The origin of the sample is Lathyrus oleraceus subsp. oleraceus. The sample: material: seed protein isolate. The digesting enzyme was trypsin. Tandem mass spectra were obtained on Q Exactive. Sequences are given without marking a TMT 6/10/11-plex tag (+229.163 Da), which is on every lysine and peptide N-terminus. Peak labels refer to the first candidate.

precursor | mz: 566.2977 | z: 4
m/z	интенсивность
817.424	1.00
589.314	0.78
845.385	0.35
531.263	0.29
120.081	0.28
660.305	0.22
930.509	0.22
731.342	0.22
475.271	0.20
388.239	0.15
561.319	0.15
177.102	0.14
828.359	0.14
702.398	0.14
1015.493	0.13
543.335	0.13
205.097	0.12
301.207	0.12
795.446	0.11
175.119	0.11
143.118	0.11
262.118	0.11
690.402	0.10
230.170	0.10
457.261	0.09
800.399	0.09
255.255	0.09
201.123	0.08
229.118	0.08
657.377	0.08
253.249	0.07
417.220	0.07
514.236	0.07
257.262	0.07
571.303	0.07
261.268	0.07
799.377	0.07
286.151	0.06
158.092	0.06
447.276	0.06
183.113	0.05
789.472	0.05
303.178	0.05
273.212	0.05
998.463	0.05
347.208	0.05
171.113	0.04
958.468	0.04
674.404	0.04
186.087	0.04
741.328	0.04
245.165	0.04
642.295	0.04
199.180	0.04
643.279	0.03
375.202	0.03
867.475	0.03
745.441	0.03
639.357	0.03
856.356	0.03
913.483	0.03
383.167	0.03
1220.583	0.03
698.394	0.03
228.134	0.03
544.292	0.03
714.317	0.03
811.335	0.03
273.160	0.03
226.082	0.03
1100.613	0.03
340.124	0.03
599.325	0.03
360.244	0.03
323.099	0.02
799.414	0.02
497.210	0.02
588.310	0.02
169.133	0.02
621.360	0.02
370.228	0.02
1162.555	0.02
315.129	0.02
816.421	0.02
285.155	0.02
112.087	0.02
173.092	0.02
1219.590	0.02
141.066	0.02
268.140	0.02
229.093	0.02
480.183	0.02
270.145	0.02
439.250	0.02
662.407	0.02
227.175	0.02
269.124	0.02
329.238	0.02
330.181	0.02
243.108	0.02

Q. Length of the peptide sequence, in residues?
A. Its length is 19 residues.

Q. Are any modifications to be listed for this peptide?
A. The answer is no.

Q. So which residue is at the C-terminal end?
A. R = arginine.

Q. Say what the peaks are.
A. 175.119 [y1+], 303.178 [y2+], 417.220 [y3+], 531.263 [y4+], 660.305 [y5+], 731.342 [y6+], 845.385 [y7+], 958.468 [y8+], 1015.493 [y9+], 1162.555 [y10+], 1219.590 [y11+], 301.207 [b1+], 388.239 [b2+], 475.271 [b3+], 589.314 [b4+], 702.398 [b5+], 817.424 [b6+], 930.509 [b7+], 1100.613 [b9+], 158.092 [y1-NH3+], 286.151 [y2-NH3+], 514.236 [y4-NH3+], 642.295 [y5-H2O+], 643.279 [y5-NH3+], 714.317 [y6-NH3+], 828.359 [y7-NH3+], 998.463 [y9-NH3+], 370.228 [b2-H2O+], 457.261 [b3-H2O+], 571.303 [b4-H2O+], 799.414 [b6-H2O+], 800.399 [b6-NH3+], 913.483 [b7-NH3+], 273.212 [a1+], 360.244 [a2+], 447.276 [a3+], 561.319 [a4+], 674.404 [a5+], 143.118 [LG-CO internal], 171.113 [LG internal], 177.102 [GF-CO internal], 186.087 [NA internal], 199.180 [LL-CO internal], 201.123 [LD-CO internal], 205.097 [GF internal], 227.175 [LL internal], 228.134 [NL internal], 229.093 [NN internal], 229.118 [LD internal], 243.108 [NQ internal], 262.118 [GFG internal], 285.155 [GIN internal], 315.129 [NAE internal], 375.202 [LGFG internal], 112.087 [R-NH3 immonium], 120.081 [F immonium], 230.170 [tag ion], 1220.583 [y11+ M+1]

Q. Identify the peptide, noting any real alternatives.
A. ASSNLDLLGFGINAENNQR
P(correct): 99%